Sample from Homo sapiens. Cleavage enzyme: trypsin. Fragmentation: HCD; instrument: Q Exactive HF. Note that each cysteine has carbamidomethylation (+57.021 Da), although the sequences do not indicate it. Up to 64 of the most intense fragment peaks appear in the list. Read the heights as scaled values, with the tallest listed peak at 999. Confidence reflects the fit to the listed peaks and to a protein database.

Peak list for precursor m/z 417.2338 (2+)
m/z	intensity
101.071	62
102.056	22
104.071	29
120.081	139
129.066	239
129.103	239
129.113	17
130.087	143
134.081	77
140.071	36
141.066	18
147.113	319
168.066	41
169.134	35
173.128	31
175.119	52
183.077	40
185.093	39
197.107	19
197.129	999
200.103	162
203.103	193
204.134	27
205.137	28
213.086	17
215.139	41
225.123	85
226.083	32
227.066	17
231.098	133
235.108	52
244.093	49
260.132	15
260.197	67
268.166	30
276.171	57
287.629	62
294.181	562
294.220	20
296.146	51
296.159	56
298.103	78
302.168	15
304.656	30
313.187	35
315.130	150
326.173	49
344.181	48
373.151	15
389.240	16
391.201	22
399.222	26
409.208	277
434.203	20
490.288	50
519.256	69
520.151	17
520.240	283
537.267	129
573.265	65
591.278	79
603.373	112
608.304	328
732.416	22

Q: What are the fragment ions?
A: 102.056 (E immonium), 129.103 (y1-H2O), 130.087 (y1-NH3), 147.113 (y1), 203.103 (a2), 213.086 (b2-H2O), 231.098 (b2), 260.197 (y2), 326.173 (b3-H2O), 344.181 (b3), 389.240 (y3), 490.288 (y4), 603.373 (y5), 732.416 (y6)

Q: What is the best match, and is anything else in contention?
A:
  TELTQ(deam)IK [99%]

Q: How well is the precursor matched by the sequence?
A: A theoretical m/z of 417.2344 puts the error at -1.4 ppm.